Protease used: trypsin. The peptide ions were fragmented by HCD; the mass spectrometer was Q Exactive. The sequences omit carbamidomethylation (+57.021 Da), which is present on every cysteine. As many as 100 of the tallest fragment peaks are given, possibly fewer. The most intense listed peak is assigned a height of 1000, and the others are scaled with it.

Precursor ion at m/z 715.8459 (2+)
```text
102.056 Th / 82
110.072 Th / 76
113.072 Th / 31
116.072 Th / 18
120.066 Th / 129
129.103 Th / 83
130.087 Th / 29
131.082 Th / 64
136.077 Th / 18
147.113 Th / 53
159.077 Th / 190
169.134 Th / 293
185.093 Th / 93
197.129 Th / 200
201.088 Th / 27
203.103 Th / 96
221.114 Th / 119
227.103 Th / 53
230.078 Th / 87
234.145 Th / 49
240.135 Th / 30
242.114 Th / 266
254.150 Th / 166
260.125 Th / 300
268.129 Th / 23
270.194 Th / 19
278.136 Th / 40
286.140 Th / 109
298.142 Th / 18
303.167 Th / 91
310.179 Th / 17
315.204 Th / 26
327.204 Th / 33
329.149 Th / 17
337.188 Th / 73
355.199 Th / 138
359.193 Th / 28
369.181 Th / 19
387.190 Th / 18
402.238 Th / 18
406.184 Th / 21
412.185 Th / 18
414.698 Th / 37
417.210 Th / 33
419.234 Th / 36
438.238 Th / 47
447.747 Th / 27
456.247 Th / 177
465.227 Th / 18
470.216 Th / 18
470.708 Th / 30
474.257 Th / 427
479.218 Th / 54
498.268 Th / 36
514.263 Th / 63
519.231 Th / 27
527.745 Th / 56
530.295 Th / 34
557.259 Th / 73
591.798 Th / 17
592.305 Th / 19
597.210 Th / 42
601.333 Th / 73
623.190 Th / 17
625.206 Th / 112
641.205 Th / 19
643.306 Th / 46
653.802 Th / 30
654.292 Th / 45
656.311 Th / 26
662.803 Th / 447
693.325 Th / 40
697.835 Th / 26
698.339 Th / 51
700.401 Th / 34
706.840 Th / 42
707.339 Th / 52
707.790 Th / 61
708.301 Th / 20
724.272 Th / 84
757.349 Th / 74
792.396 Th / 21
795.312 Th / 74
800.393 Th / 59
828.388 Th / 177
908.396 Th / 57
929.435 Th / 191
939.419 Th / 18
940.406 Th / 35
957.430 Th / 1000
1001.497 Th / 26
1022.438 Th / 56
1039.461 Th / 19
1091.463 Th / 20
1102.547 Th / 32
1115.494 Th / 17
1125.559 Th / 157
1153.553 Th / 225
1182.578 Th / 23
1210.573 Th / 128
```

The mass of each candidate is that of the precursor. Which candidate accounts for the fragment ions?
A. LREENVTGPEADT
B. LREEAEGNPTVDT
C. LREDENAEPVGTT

C, i.e. LREDENAEPVGTT. The b and y ions that match come to 4 for A, 3 for B and 16 for C.

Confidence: near certain
Matched peaks: y(1)-H2O at 102.056, y(1) at 120.066, int. GT-CO at 131.082, int. GT at 159.077, int. PV-CO at 169.134, int. PV at 197.129, int. AE at 201.088, y(2)-H2O at 203.103, y(2) at 221.114, int. EP at 227.103, int. PVG at 254.150, y(3)-H2O at 260.125, b(2) at 270.194, y(3) at 278.136, int. AEP at 298.142, int. PVGT at 355.199, y(4)-H2O at 359.193, b(7)-NH3++ at 406.184, int. NAEP at 412.185, b(7)++ at 414.698, y(5)-H2O at 456.247, b(8)-H2O++ at 470.216, b(8)-NH3++ at 470.708, y(5) at 474.257, b(8)++ at 479.218, b(4) at 514.263, b(9)-NH3++ at 519.231, b(9)++ at 527.745, b(5) at 643.306, b(12)++ at 656.311, precursor-H2O++ at 706.840, precursor-H2O++ 13C at 707.339, b(6) at 757.349, a(7) at 800.393, b(7) at 828.388, a(8) at 929.435, b(8)-H2O at 939.419, b(8)-NH3 at 940.406, b(8) at 957.430, a(10) at 1125.559, b(10) at 1153.553, a(11) at 1182.578, b(11) at 1210.573